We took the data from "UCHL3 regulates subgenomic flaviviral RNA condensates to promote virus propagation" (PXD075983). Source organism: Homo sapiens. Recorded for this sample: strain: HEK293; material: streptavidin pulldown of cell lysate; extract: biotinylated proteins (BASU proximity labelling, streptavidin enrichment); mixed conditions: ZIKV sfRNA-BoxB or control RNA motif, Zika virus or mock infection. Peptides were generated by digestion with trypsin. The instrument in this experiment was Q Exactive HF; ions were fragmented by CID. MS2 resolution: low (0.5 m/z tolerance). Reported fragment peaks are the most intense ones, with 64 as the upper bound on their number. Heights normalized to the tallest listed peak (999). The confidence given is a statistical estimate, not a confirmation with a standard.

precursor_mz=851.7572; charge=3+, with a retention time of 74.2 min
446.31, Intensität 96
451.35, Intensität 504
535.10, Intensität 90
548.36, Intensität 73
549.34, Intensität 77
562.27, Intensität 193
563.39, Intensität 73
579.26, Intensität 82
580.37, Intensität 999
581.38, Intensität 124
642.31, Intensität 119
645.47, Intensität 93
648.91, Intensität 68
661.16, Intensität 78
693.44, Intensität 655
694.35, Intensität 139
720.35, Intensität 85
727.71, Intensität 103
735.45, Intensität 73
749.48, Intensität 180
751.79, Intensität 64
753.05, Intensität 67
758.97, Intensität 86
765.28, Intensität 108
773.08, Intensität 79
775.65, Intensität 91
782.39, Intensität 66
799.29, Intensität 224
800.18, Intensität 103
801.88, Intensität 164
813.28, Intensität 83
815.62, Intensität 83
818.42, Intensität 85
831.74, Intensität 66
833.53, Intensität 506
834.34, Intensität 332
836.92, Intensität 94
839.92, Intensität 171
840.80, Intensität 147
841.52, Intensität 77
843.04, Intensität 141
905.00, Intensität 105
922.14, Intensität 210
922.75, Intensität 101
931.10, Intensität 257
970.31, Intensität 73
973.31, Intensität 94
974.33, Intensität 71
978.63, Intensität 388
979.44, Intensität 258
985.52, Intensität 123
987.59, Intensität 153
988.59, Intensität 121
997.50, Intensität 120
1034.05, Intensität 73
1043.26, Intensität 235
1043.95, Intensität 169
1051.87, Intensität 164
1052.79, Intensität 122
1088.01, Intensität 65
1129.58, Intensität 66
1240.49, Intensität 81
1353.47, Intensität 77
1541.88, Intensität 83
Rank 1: LHISPSNM[Oxidation]TNQNTNEYLEK[TMTpro], 80% / LH[Oxidation]ISPSNMTNQNTNEYLEK[TMTpro], 10%
The doubt is over which residue is modified.
Protein match: Histone deacetylase 1 (HDAC1, Q13547)
Protein positions: 343-361
Observed mass: 2552.250 Da
Fragment annotation for the leading candidate:
  451.35 y1
  548.36 b5
  580.37 y2
  581.38 y2+i
  693.44 y3
  694.35 y3+i
  727.71 b13^2
  749.48 b7
  922.14 b16-H2O^2
  931.10 b16^2
  978.63 b17-H2O^2
  985.52 y5
  987.59 b17^2
  997.50 b9
  1051.87 y15^2 or b18^2